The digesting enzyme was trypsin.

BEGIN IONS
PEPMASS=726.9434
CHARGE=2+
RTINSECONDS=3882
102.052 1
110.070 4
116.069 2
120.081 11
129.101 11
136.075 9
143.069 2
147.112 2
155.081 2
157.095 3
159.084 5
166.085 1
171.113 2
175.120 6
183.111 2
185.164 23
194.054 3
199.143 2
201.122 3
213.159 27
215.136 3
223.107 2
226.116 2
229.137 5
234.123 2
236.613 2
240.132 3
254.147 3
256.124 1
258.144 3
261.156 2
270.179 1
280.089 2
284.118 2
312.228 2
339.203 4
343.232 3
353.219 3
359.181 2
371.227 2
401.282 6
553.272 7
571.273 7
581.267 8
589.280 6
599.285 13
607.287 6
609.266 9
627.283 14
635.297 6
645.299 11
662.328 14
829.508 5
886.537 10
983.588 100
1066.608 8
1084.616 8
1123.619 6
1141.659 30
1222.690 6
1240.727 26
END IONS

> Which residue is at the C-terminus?
Arginine (R).

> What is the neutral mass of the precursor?
It comes to 1451.872 Da, via (m/z − 1.00728) × 2.

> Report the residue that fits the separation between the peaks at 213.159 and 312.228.
For a gap of 99.069, the match is valine (V), with residue mass 99.068.

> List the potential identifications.
IVVGTPGTVLDLIR - almost certain, 99%

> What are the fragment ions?
129.101 -> internal-VG-CO | 155.081 -> internal-PG | 157.095 -> internal-VG | 175.120 -> y1 | 183.111 -> internal-TV-H2O | 185.164 -> a2 | 199.143 -> internal-VV | 201.122 -> internal-TV | 213.159 -> b2 | 240.132 -> internal-VGT-H2O | 258.144 -> internal-VGT | 312.228 -> b3 | 371.227 -> internal-GTVL | 401.282 -> y3 | 829.508 -> y7 | 886.537 -> y8 | 983.588 -> y9 | 1141.659 -> y11 | 1240.727 -> y12

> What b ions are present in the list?
b2 and b3.

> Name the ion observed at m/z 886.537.
mz=886.537; ion=y8; description=the last 8 residues (GTVLDLIR), charge 1+